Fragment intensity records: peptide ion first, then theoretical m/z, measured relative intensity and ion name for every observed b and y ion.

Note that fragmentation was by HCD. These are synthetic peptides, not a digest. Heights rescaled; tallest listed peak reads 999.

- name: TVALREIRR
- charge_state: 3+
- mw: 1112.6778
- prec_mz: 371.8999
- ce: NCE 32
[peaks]
457.288, 999 = y7^2+; 175.119, 837 = y1; 222.656, 714 = y3^2+; 506.822, 314 = y8^2+; 201.123, 138 = b2;
541.346, 124 = b5; 670.388, 123 = b6; 421.770, 82 = y6^2+; 287.177, 35 = y4^2+; 365.228, 34 = y5^2+;
166.114, 33 = y2^2+; 444.304, 32 = y3; 272.160, 31 = b3; 573.347, 28 = y4

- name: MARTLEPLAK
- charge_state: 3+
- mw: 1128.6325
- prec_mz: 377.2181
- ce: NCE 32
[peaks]
147.113, 999 = y1; 218.150, 898 = y2; 428.287, 496 = y4; 573.318, 323 = b5; 499.803, 275 = y9^2+;
331.234, 270 = y3; 214.647, 267 = y4^2+; 702.360, 232 = b6; 460.234, 181 = b4; 359.186, 110 = b3;
771.461, 30 = y7

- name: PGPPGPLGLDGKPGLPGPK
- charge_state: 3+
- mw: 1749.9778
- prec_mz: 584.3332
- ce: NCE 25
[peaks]
750.433, 999 = y16^2+; 665.398, 791 = y7; 827.470, 568 = y18^2+; 155.081, 379 = b2; 798.959, 336 = y17^2+;
425.761, 251 = y9^2+; 333.203, 166 = y7^2+; 701.906, 161 = y15^2+; 673.396, 151 = y14^2+; 398.240, 147 = y4;
252.134, 132 = b3; 616.345, 126 = b7; 901.478, 111 = b10; 406.208, 88 = b5; 568.327, 87 = y12^2+;
568.345, 87 = y6; 786.451, 78 = b9; 349.187, 60 = b4; 850.515, 58 = y9; 965.541, 52 = y10;
244.166, 46 = y2; 677.380, 37 = b15^2+; 958.499, 35 = b11; 147.113, 29 = y1; 1086.594, 21 = b12;
1135.647, 21 = y12; 503.261, 16 = b6; 539.816, 14 = y11^2+; 397.250, 12 = y8^2+